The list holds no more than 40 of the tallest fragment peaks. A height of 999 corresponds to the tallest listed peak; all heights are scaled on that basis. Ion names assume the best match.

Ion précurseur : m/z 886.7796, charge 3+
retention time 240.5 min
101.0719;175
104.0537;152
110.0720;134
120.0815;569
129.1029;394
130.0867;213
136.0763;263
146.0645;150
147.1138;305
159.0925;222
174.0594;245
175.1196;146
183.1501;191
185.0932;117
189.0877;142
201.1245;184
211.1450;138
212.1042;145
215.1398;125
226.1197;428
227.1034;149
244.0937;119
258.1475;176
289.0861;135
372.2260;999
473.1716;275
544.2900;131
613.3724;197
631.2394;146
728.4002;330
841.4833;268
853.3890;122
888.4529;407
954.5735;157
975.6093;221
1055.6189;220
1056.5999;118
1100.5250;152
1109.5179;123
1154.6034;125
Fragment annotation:
* 101.07 = immonium Q
* 104.05 = immonium M
* 110.07 = immonium H
* 120.08 = immonium F
* 129.10 = y1-18
* 130.09 = y1-17
* 146.06 = a1
* 147.11 = y1
* 174.06 = b1
* 183.15 = internal LP-28
* 189.09 = internal TS
* 211.15 = internal LP
* 215.14 = internal TL
* 226.12 = internal PQ
* 244.09 = internal EN
* 258.15 = y2-17
* 289.09 = b2
* 372.23 = y3
* 473.17 = b4-18
* 613.37 = y6
* 631.24 = b6-18
* 728.40 = y7
* 841.48 = y8
* 954.57 = y9
* 1055.62 = y10
Interpretation: (+42.01)-MDTTSAVIHSENFQTLLDAGLPQK
Certainty: probable
Other contenders: nothing close
Formula: C115H184N30O40S
Monoisotopic mass: 2657.3007 Da
Precursor mass error: +6.1 ppm
Bonds covered: 9 of 23
From protein: Heterogeneous nuclear ribonucleoprotein Q (SYNCRIP, O60506)
Location: 15-38
Species: Homo sapiens
Observed mass: 2657.317 Da
Residues the ladder does not order: T3-Q14, A19-L21, P22-Q23

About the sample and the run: Taxon: Homo sapiens. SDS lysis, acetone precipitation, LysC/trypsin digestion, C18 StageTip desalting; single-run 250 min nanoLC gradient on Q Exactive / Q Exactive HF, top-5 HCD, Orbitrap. The sample: material: cell line; strain: A2780. Fragmentation by HCD.